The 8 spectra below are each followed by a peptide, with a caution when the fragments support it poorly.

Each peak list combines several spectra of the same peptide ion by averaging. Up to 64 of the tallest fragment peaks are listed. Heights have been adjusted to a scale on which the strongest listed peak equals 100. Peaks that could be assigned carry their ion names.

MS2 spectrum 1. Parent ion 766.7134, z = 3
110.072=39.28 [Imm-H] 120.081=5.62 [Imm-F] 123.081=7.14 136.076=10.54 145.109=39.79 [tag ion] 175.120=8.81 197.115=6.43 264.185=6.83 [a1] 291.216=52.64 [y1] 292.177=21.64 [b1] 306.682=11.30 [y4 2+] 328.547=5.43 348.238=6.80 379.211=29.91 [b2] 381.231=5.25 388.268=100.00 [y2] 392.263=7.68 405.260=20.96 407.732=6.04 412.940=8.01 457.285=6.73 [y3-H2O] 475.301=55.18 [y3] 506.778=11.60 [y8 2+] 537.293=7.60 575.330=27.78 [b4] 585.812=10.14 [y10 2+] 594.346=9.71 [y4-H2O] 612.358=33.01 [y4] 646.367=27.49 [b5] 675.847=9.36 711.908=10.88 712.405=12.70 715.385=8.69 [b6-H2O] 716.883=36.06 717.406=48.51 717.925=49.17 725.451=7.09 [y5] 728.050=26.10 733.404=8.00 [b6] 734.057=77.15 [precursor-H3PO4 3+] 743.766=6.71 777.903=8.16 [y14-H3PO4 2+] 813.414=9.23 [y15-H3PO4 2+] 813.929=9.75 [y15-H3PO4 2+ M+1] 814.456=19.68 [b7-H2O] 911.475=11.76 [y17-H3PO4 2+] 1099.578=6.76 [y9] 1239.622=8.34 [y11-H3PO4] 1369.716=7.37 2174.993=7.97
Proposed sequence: (+144.10)-FSPVASVES(+79.97)ASGETLHSPK(+144.10) (55%) / (+144.10)-FSPVAS(+79.97)VESASGETLHSPK(+144.10) (40%)

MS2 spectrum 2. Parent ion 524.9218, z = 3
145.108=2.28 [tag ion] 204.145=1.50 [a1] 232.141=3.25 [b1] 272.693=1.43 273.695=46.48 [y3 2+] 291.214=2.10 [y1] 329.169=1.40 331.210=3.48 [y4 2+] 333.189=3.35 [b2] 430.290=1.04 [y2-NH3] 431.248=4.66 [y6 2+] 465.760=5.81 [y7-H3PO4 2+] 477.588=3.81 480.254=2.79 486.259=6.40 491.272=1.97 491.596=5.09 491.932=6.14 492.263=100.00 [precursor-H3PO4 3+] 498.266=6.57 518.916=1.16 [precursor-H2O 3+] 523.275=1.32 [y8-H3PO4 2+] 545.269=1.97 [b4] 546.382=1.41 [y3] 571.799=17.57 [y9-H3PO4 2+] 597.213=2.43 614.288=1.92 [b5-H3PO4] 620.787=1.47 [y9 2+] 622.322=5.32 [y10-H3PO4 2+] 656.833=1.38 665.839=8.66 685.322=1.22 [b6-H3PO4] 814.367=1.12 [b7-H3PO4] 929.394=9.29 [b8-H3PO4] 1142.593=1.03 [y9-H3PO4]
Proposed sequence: (+144.10)-STPDS(+79.97)AEDVRK(+144.10) (99%)

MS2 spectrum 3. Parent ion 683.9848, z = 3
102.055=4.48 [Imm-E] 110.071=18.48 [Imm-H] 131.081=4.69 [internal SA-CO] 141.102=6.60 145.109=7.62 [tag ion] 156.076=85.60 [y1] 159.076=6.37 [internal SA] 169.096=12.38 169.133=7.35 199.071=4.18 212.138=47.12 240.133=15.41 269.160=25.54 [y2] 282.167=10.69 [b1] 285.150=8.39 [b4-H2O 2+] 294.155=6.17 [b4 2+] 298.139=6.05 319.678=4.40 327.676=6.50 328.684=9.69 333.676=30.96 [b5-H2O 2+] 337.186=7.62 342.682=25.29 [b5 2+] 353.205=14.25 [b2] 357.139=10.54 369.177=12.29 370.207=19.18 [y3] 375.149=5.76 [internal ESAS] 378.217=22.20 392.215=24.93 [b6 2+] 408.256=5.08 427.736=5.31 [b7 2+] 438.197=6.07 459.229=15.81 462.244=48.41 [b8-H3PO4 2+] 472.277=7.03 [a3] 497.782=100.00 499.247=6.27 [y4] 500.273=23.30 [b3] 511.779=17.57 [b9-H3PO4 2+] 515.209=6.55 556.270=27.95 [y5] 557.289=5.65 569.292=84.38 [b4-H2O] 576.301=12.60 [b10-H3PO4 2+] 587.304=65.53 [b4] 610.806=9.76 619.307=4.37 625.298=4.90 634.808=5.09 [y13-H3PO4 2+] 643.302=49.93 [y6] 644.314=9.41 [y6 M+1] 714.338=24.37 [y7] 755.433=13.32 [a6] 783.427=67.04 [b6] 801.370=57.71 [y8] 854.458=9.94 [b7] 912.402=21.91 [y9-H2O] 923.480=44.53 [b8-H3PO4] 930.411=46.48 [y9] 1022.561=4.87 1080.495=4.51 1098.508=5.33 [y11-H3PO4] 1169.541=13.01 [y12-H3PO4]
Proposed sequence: (+144.10)-HAFSPVAS(+79.97)VESASGETLH (99%)

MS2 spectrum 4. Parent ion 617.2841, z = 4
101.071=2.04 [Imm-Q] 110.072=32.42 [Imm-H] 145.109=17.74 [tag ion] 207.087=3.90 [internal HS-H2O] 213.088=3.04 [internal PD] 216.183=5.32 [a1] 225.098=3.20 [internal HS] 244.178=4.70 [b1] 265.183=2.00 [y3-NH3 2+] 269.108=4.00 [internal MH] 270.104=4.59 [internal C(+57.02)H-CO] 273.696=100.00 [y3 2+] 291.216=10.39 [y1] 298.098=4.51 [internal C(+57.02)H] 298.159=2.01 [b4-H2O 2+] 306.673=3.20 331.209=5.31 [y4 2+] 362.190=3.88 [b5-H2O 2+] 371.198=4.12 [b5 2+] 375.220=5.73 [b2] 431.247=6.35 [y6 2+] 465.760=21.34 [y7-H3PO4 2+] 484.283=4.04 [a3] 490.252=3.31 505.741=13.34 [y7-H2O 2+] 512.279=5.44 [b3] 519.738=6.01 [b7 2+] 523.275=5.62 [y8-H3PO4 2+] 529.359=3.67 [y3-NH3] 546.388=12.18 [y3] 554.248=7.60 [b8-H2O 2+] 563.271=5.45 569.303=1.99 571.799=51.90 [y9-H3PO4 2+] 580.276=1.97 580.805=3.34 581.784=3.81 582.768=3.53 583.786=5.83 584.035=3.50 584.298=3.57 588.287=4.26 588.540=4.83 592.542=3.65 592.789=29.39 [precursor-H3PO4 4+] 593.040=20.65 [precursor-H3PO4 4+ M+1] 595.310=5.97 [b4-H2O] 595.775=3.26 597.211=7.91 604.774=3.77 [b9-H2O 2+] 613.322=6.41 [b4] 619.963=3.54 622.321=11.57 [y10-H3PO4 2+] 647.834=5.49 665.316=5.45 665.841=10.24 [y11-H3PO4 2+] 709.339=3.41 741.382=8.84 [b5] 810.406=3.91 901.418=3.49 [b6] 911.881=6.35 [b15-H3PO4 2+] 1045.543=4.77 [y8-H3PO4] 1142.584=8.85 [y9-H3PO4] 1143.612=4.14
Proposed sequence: (+144.10)-VMHTQC(+57.02)HSTPDS(+79.97)AEDVRK(+144.10) (95%)

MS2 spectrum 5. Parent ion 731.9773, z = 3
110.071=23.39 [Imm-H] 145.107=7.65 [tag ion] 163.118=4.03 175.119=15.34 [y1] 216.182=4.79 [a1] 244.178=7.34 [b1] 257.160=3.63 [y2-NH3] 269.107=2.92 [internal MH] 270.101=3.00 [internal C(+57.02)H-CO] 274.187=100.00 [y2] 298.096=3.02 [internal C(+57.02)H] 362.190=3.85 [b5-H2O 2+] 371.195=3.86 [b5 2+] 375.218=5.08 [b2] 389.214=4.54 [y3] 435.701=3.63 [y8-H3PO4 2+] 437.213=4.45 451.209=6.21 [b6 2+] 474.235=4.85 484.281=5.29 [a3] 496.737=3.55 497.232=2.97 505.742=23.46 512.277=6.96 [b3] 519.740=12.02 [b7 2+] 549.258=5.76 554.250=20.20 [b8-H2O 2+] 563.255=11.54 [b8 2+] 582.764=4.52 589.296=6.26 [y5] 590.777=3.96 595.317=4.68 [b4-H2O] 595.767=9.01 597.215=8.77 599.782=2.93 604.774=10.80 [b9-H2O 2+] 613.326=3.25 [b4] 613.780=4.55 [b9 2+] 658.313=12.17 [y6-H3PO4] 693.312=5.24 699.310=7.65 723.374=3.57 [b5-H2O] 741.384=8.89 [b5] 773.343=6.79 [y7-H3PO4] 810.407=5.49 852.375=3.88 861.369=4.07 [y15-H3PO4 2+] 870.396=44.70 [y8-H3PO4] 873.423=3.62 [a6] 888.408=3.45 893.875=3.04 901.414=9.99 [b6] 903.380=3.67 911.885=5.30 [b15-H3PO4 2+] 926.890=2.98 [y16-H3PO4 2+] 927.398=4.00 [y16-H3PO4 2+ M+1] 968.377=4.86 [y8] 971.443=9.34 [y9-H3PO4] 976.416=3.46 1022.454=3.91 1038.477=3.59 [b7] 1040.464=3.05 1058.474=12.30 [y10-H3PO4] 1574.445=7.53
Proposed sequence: (+144.10)-VMHTQC(+57.02)HSTPDS(+79.97)AEDVR (99%)

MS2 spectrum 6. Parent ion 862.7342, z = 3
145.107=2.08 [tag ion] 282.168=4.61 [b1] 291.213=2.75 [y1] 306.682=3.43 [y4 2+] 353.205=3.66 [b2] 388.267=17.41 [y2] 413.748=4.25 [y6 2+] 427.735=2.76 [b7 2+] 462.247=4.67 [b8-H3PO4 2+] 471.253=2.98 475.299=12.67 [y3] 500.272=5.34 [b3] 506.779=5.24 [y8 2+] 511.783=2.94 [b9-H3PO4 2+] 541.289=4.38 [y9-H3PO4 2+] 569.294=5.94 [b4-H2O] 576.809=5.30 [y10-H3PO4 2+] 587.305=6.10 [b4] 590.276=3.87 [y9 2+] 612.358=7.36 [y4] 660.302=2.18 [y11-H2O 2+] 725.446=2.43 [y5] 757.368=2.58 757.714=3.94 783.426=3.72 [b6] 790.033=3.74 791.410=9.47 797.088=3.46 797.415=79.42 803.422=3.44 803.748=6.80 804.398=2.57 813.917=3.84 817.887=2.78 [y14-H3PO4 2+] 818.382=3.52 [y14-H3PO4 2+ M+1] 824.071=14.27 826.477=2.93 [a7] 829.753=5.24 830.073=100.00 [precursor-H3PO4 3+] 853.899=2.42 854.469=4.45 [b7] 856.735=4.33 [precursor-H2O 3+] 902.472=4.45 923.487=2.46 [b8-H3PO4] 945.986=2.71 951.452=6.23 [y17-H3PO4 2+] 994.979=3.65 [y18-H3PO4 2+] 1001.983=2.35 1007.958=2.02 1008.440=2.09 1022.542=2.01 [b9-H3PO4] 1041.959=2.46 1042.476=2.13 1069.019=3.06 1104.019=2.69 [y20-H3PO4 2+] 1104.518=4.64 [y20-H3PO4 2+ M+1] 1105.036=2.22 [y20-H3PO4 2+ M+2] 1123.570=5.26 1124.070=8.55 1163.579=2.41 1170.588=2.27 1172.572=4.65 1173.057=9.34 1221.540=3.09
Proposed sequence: (+144.10)-HAFSPVAS(+79.97)VESAS(+79.97)GETLHSPK(+144.10) (55%) / (+144.10)-HAFSPVASVES(+79.97)AS(+79.97)GETLHSPK(+144.10) (35%)

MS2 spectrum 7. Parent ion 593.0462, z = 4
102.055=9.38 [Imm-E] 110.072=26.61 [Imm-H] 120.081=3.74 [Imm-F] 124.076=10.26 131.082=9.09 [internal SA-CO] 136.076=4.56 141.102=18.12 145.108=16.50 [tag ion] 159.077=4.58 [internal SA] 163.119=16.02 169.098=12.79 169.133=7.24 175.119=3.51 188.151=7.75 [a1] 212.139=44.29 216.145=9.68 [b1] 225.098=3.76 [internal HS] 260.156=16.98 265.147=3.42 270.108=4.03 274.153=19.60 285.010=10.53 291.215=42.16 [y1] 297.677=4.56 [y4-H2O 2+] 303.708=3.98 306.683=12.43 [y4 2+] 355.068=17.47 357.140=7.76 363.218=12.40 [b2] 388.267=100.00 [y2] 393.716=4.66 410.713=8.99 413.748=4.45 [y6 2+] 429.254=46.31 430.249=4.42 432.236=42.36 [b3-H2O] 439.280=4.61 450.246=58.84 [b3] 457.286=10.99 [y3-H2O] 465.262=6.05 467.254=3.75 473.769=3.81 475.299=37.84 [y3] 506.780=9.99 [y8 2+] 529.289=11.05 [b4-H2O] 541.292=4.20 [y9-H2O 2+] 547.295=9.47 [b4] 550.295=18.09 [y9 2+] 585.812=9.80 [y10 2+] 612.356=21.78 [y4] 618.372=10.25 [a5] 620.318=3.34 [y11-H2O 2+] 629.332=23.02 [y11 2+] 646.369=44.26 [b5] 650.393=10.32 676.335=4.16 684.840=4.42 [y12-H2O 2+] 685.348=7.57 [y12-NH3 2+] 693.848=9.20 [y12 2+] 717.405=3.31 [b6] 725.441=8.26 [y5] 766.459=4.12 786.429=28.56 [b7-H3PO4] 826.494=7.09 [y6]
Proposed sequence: (+144.10)-AFSPVAS(+79.97)VESASGETLHSPK(+144.10) (95%)

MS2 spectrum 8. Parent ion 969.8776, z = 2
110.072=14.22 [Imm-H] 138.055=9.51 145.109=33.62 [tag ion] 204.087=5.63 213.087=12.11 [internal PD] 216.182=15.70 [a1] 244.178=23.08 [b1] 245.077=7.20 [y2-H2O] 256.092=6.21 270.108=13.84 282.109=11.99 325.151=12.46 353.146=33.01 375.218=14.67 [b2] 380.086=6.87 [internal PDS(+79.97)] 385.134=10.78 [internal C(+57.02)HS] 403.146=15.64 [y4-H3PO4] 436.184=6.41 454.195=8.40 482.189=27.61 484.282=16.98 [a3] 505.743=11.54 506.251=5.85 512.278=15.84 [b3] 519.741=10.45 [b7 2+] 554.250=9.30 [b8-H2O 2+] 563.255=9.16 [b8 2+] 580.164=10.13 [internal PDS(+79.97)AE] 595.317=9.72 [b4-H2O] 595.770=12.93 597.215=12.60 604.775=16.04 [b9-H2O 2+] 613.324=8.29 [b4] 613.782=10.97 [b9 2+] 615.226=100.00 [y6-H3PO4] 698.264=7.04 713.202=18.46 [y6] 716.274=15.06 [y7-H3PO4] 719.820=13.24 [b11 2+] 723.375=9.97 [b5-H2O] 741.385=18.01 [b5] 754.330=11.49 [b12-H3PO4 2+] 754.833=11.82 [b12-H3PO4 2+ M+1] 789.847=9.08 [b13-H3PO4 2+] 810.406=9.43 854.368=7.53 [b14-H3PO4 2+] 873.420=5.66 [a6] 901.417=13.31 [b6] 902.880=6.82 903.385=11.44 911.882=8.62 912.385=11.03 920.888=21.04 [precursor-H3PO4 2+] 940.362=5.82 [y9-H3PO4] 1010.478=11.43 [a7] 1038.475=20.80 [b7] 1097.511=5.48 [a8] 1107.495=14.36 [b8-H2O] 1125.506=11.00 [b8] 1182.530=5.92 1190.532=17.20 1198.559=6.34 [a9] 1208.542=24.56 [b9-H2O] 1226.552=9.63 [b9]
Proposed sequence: (+144.10)-VMHTQC(+57.02)HSTPDS(+79.97)AED (99%)

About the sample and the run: Source organism: Mus musculus. Fragmentation method: HCD.